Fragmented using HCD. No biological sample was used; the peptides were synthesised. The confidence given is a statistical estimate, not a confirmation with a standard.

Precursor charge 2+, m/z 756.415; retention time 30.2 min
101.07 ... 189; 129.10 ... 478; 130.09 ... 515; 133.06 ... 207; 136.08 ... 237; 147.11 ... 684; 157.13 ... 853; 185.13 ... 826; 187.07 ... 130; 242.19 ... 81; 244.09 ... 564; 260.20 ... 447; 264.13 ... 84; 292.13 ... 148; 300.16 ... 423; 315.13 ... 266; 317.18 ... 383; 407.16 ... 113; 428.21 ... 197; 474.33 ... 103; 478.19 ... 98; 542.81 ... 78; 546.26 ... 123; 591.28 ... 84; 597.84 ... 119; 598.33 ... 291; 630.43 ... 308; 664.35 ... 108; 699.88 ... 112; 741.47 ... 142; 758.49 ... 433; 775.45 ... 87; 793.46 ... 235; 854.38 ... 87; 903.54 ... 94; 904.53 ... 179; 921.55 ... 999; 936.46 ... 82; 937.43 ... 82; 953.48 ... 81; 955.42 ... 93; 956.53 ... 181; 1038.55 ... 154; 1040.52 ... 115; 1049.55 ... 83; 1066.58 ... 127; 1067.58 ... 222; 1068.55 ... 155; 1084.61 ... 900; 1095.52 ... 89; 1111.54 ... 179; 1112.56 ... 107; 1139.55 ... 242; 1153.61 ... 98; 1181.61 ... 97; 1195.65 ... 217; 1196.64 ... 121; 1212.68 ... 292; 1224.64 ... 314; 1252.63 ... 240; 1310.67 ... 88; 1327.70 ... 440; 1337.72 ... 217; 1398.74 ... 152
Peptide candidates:
1. LADQYYQRTLLK	confident, 99%
Formula: C69H110N18O20
Monoisotopic mass: 1510.8144 Da
Intensity explained: 80%
Cleavages seen: 11 of 11
Observed mass: 1510.815 Da
Matched peaks: {"101.07": "immonium Q", "129.10": "y1-18", "130.09": "y1-17", "136.08": "immonium Y", "147.11": "y1", "157.13": "a2", "185.13": "b2", "187.07": "AD internal", "242.19": "y2-18", "244.09": "DQ internal", "260.20": "y2", "264.13": "QY-28 internal", "292.13": "QY internal", "300.16": "b3", "315.13": "ADQ internal", "407.16": "DQY internal", "428.21": "b4", "474.33": "y4", "478.19": "ADQY internal", "542.81": "y8^2+", "591.28": "b5", "597.84": "y9-18^2+", "598.33": "y9-17^2+", "630.43": "y5", "664.35": "y10^2+", "699.88": "y11^2+", "741.47": "y6-17", "758.49": "y6", "903.54": "y7-18", "904.53": "y7-17", "921.55": "y7", "1067.58": "y8-17", "1084.61": "y8", "1139.55": "b9", "1195.65": "y9-17", "1212.68": "y9", "1224.64": "a10", "1252.63": "b10", "1310.67": "y10-17", "1327.70": "y10", "1398.74": "y11"}